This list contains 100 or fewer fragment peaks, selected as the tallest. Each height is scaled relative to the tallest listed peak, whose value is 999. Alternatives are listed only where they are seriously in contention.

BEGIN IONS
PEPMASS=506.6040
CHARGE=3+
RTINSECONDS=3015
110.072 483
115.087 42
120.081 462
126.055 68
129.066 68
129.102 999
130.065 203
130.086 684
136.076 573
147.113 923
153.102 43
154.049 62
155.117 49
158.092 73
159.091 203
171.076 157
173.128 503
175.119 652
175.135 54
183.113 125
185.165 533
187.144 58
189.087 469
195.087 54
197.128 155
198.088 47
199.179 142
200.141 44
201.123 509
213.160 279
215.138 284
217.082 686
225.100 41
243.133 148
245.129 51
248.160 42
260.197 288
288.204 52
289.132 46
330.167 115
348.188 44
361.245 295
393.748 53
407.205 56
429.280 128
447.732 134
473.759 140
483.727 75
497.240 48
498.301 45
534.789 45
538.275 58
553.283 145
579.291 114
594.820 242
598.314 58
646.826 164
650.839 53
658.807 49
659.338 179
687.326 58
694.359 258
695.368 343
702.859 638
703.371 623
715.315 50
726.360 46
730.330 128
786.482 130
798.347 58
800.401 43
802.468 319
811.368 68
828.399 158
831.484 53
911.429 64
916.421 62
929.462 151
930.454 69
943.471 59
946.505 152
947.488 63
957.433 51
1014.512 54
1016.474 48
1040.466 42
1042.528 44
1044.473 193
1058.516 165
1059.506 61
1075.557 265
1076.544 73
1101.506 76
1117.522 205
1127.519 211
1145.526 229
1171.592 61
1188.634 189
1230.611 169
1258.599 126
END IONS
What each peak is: y1 (147.113), y2 (260.197), y3 (361.245), y6 (831.484), y7 (946.505), y7++ (473.759), y8 (1075.557), y8++ (538.275), y9 (1188.634), y9++ (594.820), y10++ (659.338), y11++ (702.859), b2 (201.123), b3 (330.167), b6 (687.326), b9++ (579.291), b10 (1258.599), y1-H2O (129.102), y1-NH3 (130.086), y8-NH3 (1058.516), y9-NH3 (1171.592), y10-NH3++ (650.839), b2-H2O (183.113), a2 (173.128), a10 (1230.611), W immonium (159.091)
Potential peptides:
1. ISELEDRWQTLK	99%
Modified residues: none | Chemical formula: C67H108N18O22 | Calculated mass: 1516.7886 Da | Intensity explained: 40% | Cleavages seen: 9 of 11 | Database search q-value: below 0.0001 | Observed mass: 1516.790 Da | Stretches of unproven order: R7-Q9

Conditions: Source organism: Dreissena polymorpha. Proteolysis was carried out with trypsin. Data acquired on Q Exactive.